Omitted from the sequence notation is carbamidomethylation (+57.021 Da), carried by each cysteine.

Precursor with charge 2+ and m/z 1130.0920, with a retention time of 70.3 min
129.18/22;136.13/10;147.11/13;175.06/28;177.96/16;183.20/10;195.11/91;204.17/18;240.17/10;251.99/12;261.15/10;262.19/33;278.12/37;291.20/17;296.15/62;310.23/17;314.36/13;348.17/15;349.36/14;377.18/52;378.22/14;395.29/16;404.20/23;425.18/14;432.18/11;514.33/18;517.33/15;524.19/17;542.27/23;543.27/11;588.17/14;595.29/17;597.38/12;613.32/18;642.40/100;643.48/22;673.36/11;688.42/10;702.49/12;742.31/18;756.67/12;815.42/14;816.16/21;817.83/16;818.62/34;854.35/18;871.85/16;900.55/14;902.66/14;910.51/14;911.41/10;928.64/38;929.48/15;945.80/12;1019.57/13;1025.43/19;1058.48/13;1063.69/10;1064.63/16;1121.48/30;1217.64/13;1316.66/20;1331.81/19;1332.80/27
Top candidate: GHTVFAEGEPGDRLYIIISGK [99%]
Modified residues: none; Molecular formula: C102H159N27O31; Theoretical neutral mass: 2258.1695 Da; Matched intensity: 45%; Bonds covered: 13 of 20; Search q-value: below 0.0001; Taxon: Mycolicibacterium smegmatis
Peaks accounted for:
  129.18 y1-H2O
  136.13 immonium Y
  147.11 y1
  195.11 b2
  204.17 y2
  278.12 b3-H2O
  291.20 y3
  296.15 b3
  377.18 b4-H2O
  378.22 b4-H2O iso1
  395.29 b4
  404.20 y4
  514.33 a5
  517.33 y5
  524.19 b5-H2O
  542.27 b5
  595.29 b6-H2O
  613.32 b6
  742.31 b7
  910.51 b9-H2O
  911.41 b9-H2O iso1
  928.64 b17²⁺
  1025.43 b10
  1331.81 y12

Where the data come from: The biological source of the sample is Mycolicibacterium smegmatis. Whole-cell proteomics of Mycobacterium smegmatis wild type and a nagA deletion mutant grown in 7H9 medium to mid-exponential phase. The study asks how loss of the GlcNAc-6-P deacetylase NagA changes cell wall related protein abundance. The sample: material: whole cells; medium: Middlebrook 7H9; time: mid-exponential phase (OD600 0.8); genotype: wild type. For digestion, trypsin was used. Which instrument? Orbitrap Fusion. Low-resolution MS/MS; allow 0.5 m/z on fragment masses.